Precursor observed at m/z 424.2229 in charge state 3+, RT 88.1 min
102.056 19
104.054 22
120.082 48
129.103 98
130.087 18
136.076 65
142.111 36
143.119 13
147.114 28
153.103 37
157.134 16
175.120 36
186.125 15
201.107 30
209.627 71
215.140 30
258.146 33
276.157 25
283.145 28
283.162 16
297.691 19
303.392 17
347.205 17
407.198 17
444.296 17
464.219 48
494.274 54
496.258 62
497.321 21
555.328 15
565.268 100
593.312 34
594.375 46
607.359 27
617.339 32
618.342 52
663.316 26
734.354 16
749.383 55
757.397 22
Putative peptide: GKFYPLTGMEK
Posterior probability: 0.99
Molecular formula: C59H91N13O16S
Theoretical neutral mass: 1269.6427 Da
Precursor error: +3.2 ppm
Matched intensity: 47%
Bond coverage: 8 of 10
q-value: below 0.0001
From protein: Arginine kinase 1 (Argk1, P48610)
Position in protein: 165-175
Protein's organism: Drosophila melanogaster
Precursor neutral mass: 1269.647 Da
Order taken from the database: G1-K2, F3-Y4
What each peak is:
y1	147.114
y2	276.157
y3	407.198
y4	464.219
y5	565.268
b2	186.125
b4	496.258
b5	593.312
y1-H2O	129.103
y1-NH3	130.087
y2-H2O	258.146
y7-H2O	757.397
immonium E	102.056
immonium M	104.054
immonium F	120.082
immonium Y	136.076

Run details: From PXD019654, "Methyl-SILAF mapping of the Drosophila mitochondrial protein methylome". The material is from Drosophila melanogaster. Proteolytic enzyme: trypsin. The method of fragmentation was HCD.